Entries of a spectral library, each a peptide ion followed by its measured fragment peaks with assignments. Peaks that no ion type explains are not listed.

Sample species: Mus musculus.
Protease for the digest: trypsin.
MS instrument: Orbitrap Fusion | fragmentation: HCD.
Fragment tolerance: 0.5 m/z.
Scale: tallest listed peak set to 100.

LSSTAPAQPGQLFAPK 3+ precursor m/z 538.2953
<pre>
m/z = 173.21; abundance = 10; assignment = a2
m/z = 201.26; abundance = 11; assignment = b2
m/z = 244.26; abundance = 17; assignment = y2
m/z = 279.35; abundance = 21; assignment = b6++ or y5-H2O++
m/z = 297.27; abundance = 31; assignment = y3-H2O
m/z = 315.27; abundance = 15; assignment = y3
m/z = 429.46; abundance = 65; assignment = y8++
m/z = 442.29; abundance = 13; assignment = b5-H2O
m/z = 460.25; abundance = 25; assignment = b5
m/z = 462.30; abundance = 11; assignment = y4
m/z = 557.29; abundance = 8; assignment = b6
m/z = 569.04; abundance = 11; assignment = y11-NH3++
m/z = 575.32; abundance = 9; assignment = y5
m/z = 577.31; abundance = 8; assignment = y11++
m/z = 610.37; abundance = 6; assignment = b7-H2O
m/z = 628.35; abundance = 9; assignment = b7
m/z = 703.39; abundance = 6; assignment = y6
m/z = 760.46; abundance = 14; assignment = y7
m/z = 761.45; abundance = 5; assignment = y7 iso1
m/z = 857.49; abundance = 100; assignment = y8
m/z = 858.44; abundance = 48; assignment = y8 iso1
m/z = 910.47; abundance = 1; assignment = b10
m/z = 968.51; abundance = 6; assignment = y9-NH3
m/z = 969.50; abundance = 3; assignment = y9-NH3 iso1
m/z = 985.56; abundance = 2; assignment = y9
m/z = 986.58; abundance = 1; assignment = y9 iso1
m/z = 1153.65; abundance = 4; assignment = y11
m/z = 1154.57; abundance = 2; assignment = y11 iso1
</pre>
Probability correct: 99%

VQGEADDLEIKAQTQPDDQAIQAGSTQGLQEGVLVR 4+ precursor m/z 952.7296
<pre>
m/z = 175.15; abundance = 43; assignment = y1
m/z = 200.22; abundance = 13; assignment = a2
m/z = 211.17; abundance = 16; assignment = b2-NH3
m/z = 228.15; abundance = 49; assignment = b2
m/z = 274.18; abundance = 21; assignment = y2
m/z = 387.33; abundance = 70; assignment = y3
m/z = 388.30; abundance = 11; assignment = y3 iso1
m/z = 414.27; abundance = 15; assignment = b4
m/z = 486.34; abundance = 13; assignment = y4
m/z = 543.41; abundance = 36; assignment = y5
m/z = 672.48; abundance = 41; assignment = y6
m/z = 673.55; abundance = 14; assignment = y6 iso1
m/z = 800.48; abundance = 50; assignment = y7
m/z = 801.50; abundance = 21; assignment = y7 iso1
m/z = 814.10; abundance = 36; assignment = b15++
m/z = 913.61; abundance = 20; assignment = y8
m/z = 948.27; abundance = 20; assignment = precursor-H2O++++
m/z = 970.56; abundance = 100; assignment = y9
m/z = 971.58; abundance = 49; assignment = y9 iso1
m/z = 1070.50; abundance = 28; assignment = b10
m/z = 1077.15; abundance = 84; assignment = b20++
m/z = 1098.63; abundance = 40; assignment = y10
m/z = 1099.61; abundance = 29; assignment = y10 iso1
m/z = 1133.77; abundance = 49; assignment = b21++
m/z = 1182.66; abundance = 18; assignment = y11-NH3
m/z = 1197.75; abundance = 24; assignment = b22++
m/z = 1199.68; abundance = 30; assignment = y11
m/z = 1200.63; abundance = 20; assignment = y11 iso1
m/z = 1233.26; abundance = 18; assignment = b23++
m/z = 1286.72; abundance = 16; assignment = y12
m/z = 1287.71; abundance = 12; assignment = y12 iso1
m/z = 1325.71; abundance = 12; assignment = y13-H2O
m/z = 1343.72; abundance = 40; assignment = y13
m/z = 1344.70; abundance = 34; assignment = y13 iso1
m/z = 1397.77; abundance = 14; assignment = b13 or y14-NH3
m/z = 1414.72; abundance = 26; assignment = y14
m/z = 1415.74; abundance = 17; assignment = y14 iso1
m/z = 1626.82; abundance = 13; assignment = b15
m/z = 1627.85; abundance = 12; assignment = b15 iso1
</pre>
Probability correct: 99%

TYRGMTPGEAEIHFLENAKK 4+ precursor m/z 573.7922
<pre>
m/z = 129.17; abundance = 11; assignment = y1-H2O
m/z = 136.06; abundance = 4; assignment = imm Y
m/z = 147.11; abundance = 6; assignment = y1
m/z = 478.34; abundance = 3; assignment = b4
m/z = 493.99; abundance = 4; assignment = y8++
m/z = 497.38; abundance = 5; assignment = b9++
m/z = 528.59; abundance = 100; assignment = y14+++
m/z = 568.99; abundance = 11; assignment = b15+++
m/z = 609.26; abundance = 12; assignment = b5
m/z = 650.54; abundance = 13; assignment = y11++
m/z = 710.32; abundance = 31; assignment = b6
m/z = 716.20; abundance = 16; assignment = b19+++
m/z = 743.54; abundance = 29; assignment = y13++
m/z = 792.09; abundance = 55; assignment = y14++
m/z = 849.46; abundance = 6; assignment = y7
m/z = 850.49; abundance = 3; assignment = y7 iso1
m/z = 986.52; abundance = 4; assignment = y8
m/z = 987.58; abundance = 3; assignment = y8 iso1
m/z = 1099.64; abundance = 1; assignment = y9
</pre>
Probability correct: 99%